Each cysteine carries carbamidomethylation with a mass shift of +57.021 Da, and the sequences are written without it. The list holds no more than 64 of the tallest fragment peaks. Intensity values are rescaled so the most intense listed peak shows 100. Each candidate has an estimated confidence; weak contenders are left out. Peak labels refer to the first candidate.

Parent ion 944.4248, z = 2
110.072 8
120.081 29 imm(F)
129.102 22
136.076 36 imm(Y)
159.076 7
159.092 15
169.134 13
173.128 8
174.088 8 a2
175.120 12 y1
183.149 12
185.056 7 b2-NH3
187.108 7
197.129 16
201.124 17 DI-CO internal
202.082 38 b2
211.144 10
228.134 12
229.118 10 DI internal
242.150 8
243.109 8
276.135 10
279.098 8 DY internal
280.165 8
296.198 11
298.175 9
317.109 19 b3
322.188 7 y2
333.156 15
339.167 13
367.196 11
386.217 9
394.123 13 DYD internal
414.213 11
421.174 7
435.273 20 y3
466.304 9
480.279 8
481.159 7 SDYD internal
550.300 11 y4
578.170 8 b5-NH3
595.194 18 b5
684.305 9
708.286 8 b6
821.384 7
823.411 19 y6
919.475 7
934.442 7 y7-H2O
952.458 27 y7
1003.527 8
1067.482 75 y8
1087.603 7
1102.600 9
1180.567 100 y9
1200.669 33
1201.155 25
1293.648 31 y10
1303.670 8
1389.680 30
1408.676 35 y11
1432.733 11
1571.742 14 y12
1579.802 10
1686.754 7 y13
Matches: {"NSDYDIIDECLDLFR": "99%"}
Mods: only the fixed ones | Calculated mass: 1886.8356 Da | Cleavages seen: 12 of 14 | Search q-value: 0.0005 | Protein match: Actin-related protein 2/3 complex subunit 3 (ARC18, Q05933) | Residues: 38-52 | Species: Saccharomyces cerevisiae | Stretches of unproven order: N1-S2, C10-L11

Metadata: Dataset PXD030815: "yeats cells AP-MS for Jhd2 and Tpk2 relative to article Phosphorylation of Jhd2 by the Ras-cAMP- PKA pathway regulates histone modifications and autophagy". Organism of origin: Saccharomyces cerevisiae. Recorded for this sample: material: affinity-purified protein complexes from cell lysate; medium: YPD rich medium; time: grown to OD600 1.0; extract: anti-FLAG or IgG bead affinity purification, on-bead trypsin digest. Protease used: trypsin. These are HCD spectra acquired on Q Exactive HF.